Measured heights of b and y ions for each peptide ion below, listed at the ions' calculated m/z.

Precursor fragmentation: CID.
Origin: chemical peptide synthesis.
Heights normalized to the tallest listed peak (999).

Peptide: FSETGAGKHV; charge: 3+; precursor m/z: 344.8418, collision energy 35
235.108 90 = b2,
335.188 70 = y7(2+),
399.709 390 = y8(2+),
440.262 30 = y4,
443.225 999 = y9(2+),
458.220 40 = b9(2+)

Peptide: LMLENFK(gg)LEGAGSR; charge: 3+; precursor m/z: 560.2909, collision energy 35
175.119 10 = y1,
245.132 130 = b2,
262.151 20 = y2,
288.640 10 = y6(2+),
319.172 100 = y3,
345.182 50 = y7(2+),
358.216 40 = b3,
390.210 80 = y4,
447.231 400 = y5,
466.251 70 = y8(2+),
487.258 90 = b4,
495.758 50 = b7(2+),
539.786 50 = y9(2+),
552.299 10 = b8(2+),
576.274 210 = y6,
596.807 80 = y10(2+),
601.301 40 = b5,
616.821 180 = b9(2+),
645.332 40 = b10(2+),
661.328 150 = y11(2+),
680.850 120 = b11(2+),
689.358 160 = y7,
709.361 40 = b12(2+),
717.870 999 = y12(2+),
748.370 100 = b6,
783.391 120 = y13(2+),
990.508 40 = b7,
1103.592 20 = b8

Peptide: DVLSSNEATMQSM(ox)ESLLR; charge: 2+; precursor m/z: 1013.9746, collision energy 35
288.203 40 = y2,
328.187 20 = b3,
401.287 80 = y3,
415.219 40 = b4,
488.319 180 = y4,
616.294 40 = b6,
617.362 210 = y5,
706.331 20 = y12(2+),
745.336 260 = b7,
763.353 60 = y13(2+),
764.397 250 = y6,
806.869 80 = y14(2+),
816.373 250 = b8,
850.385 370 = y15(2+),
851.429 999 = y7,
906.927 509 = y16(2+),
917.421 210 = b9,
956.461 50 = y17(2+),
979.488 899 = y8,
1048.462 230 = b10,
1110.528 569 = y9,
1176.520 230 = b11,
1211.576 709 = y10,
1263.552 90 = b12,
1282.613 460 = y11,
1410.588 90 = b13,
1411.656 220 = y12,
1525.698 130 = y13,
1539.630 110 = b14,
1612.731 90 = y14,
1626.662 60 = b15,
1699.763 60 = y15,
1739.746 130 = b16,
1852.830 130 = b17

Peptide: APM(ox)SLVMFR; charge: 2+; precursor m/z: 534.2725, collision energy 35
169.097 30 = b2,
175.119 40 = y1,
316.133 30 = b3,
322.187 140 = y2,
403.165 40 = b4,
450.228 240 = y7(2+),
453.228 290 = y3,
498.754 999 = y8(2+),
516.249 290 = b5,
552.296 589 = y4,
615.317 120 = b6,
665.380 130 = y5,
746.358 50 = b7,
752.412 370 = y6,
893.426 40 = b8,
899.448 240 = y7

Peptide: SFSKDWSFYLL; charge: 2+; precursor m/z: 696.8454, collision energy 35
235.108 11 = b2,
245.186 45 = y2,
408.249 34 = y3,
450.235 45 = b4,
493.224 23 = b8(2+),
536.279 11 = y8(2+),
555.318 45 = y4,
565.262 68 = b5,
574.756 170 = b9(2+),
579.795 45 = y9(2+),
631.298 352 = b10(2+),
642.350 79 = y5,
653.329 999 = y10(2+),
751.341 125 = b6,
828.429 23 = y6,
838.373 102 = b7,
985.441 148 = b8,
1071.551 11 = y8,
1148.505 227 = b9,
1158.583 91 = y9,
1261.589 23 = b10

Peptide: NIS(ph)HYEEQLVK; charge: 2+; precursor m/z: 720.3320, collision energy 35
228.134 20 = b2,
246.181 30 = y2,
348.131 70 = b5(2+),
359.265 20 = y3,
373.208 20 = y6(2+),
395.133 10 = b3,
487.324 70 = y4,
523.269 150 = y8(2+),
532.192 110 = b4,
541.203 30 = b8(2+),
597.745 60 = b9(2+),
606.768 160 = y9(2+),
616.366 80 = y5,
647.279 20 = b10(2+),
663.310 999 = y10(2+),
695.255 30 = b5,
745.409 80 = y6,
824.297 30 = b6,
908.472 110 = y7,
953.340 40 = b7,
1045.531 90 = y8,
1081.399 30 = b8,
1194.483 40 = b9,
1212.530 30 = y9,
1293.551 50 = b10

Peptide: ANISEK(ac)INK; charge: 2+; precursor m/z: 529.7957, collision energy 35
186.087 300 = b2,
261.156 130 = y2,
299.171 210 = b3,
374.240 90 = y3,
386.203 90 = b4,
399.721 30 = b7(2+),
437.256 130 = y7(2+),
494.277 60 = y8(2+),
515.246 110 = b5,
544.345 120 = y4,
673.388 210 = y5,
685.352 100 = b6,
760.420 999 = y6,
798.436 220 = b7,
873.504 350 = y7,
912.479 130 = b8

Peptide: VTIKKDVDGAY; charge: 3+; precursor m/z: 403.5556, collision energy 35
182.081 200 = y1,
201.123 50 = b2,
384.182 20 = y7(2+),
450.263 10 = b8(2+),
478.774 10 = b9(2+),
504.772 170 = y9(2+),
514.293 999 = b10(2+),
555.295 50 = y10(2+)

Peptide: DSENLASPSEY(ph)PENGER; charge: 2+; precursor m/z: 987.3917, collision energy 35
475.226 30 = y4,
559.236 120 = b5,
630.273 180 = b6,
672.759 30 = y11(2+),
701.321 260 = y6,
708.277 20 = y12(2+),
717.305 160 = b7,
814.358 20 = b8,
821.841 20 = y14(2+),
886.362 70 = y15(2+),
901.390 40 = b9,
944.351 180 = y7,
1030.432 40 = b10,
1073.394 30 = y8,
1160.426 130 = y9,
1257.478 999 = y10,
1273.462 160 = b11,
1344.510 519 = y11,
1415.547 180 = y12,
1499.557 30 = b13,
1613.600 10 = b14,
1799.664 20 = b16

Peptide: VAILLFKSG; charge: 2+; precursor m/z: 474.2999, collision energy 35
163.071 280 = y2,
171.113 160 = b2,
276.163 60 = y5(2+),
284.197 390 = b3,
291.166 140 = y3,
389.247 430 = y7(2+),
393.268 250 = b7(2+),
397.281 500 = b4,
424.766 30 = y8(2+),
436.784 370 = b8(2+),
438.235 889 = y4,
510.365 589 = b5,
551.319 999 = y5,
657.433 390 = b6,
664.403 719 = y6,
777.487 460 = y7,
785.528 659 = b7,
848.524 40 = y8,
872.560 70 = b8

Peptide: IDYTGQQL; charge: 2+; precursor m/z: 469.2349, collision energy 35
229.118 101 = b2,
260.160 521 = y2,
388.219 116 = y3,
392.182 478 = b3,
445.241 883 = y4,
493.229 999 = b4,
546.288 637 = y5,
550.251 116 = b5,
678.309 811 = b6,
709.352 130 = y6,
806.368 912 = b7,
824.378 29 = y7

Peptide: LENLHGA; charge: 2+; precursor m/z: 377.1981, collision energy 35
147.076 30 = y2,
199.113 10 = y4(2+),
243.134 480 = b2,
256.135 10 = y5(2+),
284.135 100 = y3,
304.164 40 = b5(2+),
320.656 80 = y6(2+),
332.674 50 = b6(2+),
357.177 60 = b3,
397.219 60 = y4,
470.261 10 = b4,
511.262 999 = y5,
607.320 60 = b5,
640.305 240 = y6

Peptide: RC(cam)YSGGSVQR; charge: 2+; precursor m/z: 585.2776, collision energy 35
175.119 166 = y1,
317.139 55 = b2,
402.246 55 = y3,
480.202 111 = b3,
489.278 111 = y4,
498.222 111 = b9(2+),
507.227 111 = y9(2+),
546.299 222 = y5,
567.234 999 = b4,
603.321 111 = y6,
624.256 55 = b5,
681.277 166 = b6,
690.353 278 = y7,
768.309 389 = b7,
853.416 389 = y8,
867.378 721 = b8,
995.436 943 = b9,
1013.447 666 = y9